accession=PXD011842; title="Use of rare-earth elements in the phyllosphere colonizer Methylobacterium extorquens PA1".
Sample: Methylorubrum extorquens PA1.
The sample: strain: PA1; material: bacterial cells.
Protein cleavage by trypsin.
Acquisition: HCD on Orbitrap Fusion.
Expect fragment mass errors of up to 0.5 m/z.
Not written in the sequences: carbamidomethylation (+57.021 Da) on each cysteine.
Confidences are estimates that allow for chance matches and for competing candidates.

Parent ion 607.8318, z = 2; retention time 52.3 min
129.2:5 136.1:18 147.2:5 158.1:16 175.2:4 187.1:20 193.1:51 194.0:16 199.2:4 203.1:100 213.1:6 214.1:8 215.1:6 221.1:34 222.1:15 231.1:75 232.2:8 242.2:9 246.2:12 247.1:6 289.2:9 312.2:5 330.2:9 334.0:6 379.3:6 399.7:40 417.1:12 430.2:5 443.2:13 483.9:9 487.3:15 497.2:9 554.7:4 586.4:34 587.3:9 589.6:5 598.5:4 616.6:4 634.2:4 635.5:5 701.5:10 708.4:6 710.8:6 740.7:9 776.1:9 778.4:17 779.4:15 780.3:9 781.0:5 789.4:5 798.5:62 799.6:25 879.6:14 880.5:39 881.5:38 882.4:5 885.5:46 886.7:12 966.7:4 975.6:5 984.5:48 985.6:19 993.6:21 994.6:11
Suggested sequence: MVVSPDVGGVVR
Reliability: 99%
Formula: C52H91N15O16S
Calculated monoisotopic mass: 1213.6489 Da
Bond coverage: 8 of 11
Order not shown by the fragments: M1-V2, G9-V11
Peak assignments:
mz,ion
203.1,a2+
231.1,b2+
798.5,y8+
984.5,y10+
885.5,y9+
399.7,y8++
586.4,y6+
799.6,y8+ iso1
985.6,y10+ iso1
158.1,y1-NH3+
487.3,y5+
443.2,y9++
886.7,y9+ iso1
417.1,b4+
701.5,y7+
330.2,b3+
587.3,y6+ iso1
483.9,y10-H2O++
214.1,b2-NH3+
213.1,b2-H2O+
430.2,y4+
312.2,b3-H2O+
966.7,y10-H2O+
175.2,y1+